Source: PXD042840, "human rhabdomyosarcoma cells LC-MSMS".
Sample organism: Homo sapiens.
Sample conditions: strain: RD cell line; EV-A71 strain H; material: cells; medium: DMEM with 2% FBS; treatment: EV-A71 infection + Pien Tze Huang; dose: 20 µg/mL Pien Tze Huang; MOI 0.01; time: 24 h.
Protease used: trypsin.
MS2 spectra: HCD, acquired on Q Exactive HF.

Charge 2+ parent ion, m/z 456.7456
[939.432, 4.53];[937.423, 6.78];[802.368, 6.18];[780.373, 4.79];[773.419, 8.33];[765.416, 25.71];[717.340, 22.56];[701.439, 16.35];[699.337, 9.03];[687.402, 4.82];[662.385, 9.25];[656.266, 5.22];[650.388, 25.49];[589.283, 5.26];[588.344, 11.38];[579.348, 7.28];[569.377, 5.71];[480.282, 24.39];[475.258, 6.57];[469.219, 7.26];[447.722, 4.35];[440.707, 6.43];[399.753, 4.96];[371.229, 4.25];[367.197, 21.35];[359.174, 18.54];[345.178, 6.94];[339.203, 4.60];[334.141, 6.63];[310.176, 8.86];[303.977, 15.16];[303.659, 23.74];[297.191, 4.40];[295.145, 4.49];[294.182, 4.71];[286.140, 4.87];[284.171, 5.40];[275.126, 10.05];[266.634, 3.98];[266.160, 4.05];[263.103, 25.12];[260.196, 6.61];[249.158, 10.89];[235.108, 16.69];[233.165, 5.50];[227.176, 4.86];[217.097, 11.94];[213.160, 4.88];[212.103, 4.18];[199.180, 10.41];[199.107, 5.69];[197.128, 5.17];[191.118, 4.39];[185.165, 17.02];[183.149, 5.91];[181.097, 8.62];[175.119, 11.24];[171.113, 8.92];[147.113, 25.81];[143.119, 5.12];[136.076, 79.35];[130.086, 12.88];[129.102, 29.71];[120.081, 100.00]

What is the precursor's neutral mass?
The expression (m/z − 1.00728) × 2 evaluates to 911.477 Da.

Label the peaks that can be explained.
immonium F = 120.081, y1-H2O = 129.102, y1-NH3 = 130.086, immonium Y = 136.076, internal AV-CO = 143.119, y1 = 147.113, internal AV = 171.113, internal VI-CO = 185.165, internal VI = 213.160, a2 = 235.108, b2 = 263.103, internal DAV = 286.140, y2 = 310.176, b3 = 334.141, y3 = 367.197, y4 = 480.282, y5 = 579.348, y6 = 650.388, y7 = 765.416

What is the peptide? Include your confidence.
FDAVIGYK
How sure: confident, 99%
Alternatives: none found

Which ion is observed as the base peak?
m/z 120.081 is labelled immonium F, which refers to the immonium ion of phenylalanine.